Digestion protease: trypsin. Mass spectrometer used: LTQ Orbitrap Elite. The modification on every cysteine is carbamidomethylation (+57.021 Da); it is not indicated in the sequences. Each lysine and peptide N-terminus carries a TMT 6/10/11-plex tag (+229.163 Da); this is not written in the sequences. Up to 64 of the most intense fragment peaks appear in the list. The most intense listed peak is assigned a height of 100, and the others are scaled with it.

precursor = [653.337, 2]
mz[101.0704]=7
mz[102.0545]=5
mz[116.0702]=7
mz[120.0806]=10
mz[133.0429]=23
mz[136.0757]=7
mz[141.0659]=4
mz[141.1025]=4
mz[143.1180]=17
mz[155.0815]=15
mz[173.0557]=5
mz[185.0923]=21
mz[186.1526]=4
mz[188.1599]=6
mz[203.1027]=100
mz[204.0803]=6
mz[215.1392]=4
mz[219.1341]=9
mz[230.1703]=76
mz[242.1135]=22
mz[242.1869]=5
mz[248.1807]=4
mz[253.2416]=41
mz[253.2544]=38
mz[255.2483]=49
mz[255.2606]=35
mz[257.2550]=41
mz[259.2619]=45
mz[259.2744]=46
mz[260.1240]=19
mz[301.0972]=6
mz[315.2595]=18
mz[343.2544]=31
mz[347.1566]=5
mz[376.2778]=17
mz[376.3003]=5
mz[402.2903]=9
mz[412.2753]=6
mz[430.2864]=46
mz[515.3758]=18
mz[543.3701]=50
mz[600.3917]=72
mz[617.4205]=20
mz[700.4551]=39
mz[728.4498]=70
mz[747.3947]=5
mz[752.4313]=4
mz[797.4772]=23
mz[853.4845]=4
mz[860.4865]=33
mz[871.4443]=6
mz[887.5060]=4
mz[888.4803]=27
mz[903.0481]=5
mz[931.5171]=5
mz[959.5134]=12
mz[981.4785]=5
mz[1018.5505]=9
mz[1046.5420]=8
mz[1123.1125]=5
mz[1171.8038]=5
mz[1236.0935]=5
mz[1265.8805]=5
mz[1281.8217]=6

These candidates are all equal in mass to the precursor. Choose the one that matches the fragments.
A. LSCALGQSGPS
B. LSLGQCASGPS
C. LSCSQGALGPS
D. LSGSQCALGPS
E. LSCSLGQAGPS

B (LSLGQCASGPS). Matches (b and y ions) = 7 for A, 11 for B, 5 for C, 5 for D and 5 for E.

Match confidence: 0.99
Peak annotations:
m/z 203.1027: y2+
m/z 260.1240: y3+
m/z 347.1566: y4+
m/z 343.2544: b1+
m/z 430.2864: b2+
m/z 543.3701: b3+
m/z 600.3917: b4+
m/z 728.4498: b5+
m/z 888.4803: b6+
m/z 959.5134: b7+
m/z 1046.5420: b8+
m/z 185.0923: y2-H2O+
m/z 242.1135: y3-H2O+
m/z 412.2753: b2-H2O+
m/z 315.2595: a1+
m/z 402.2903: a2+
m/z 515.3758: a3+
m/z 700.4551: a5+
m/z 860.4865: a6+
m/z 931.5171: a7+
m/z 1018.5505: a8+
m/z 155.0815: internal GP
m/z 101.0704: Imm-Q
m/z 133.0429: Imm-C(cam)
m/z 230.1703: cleaved tag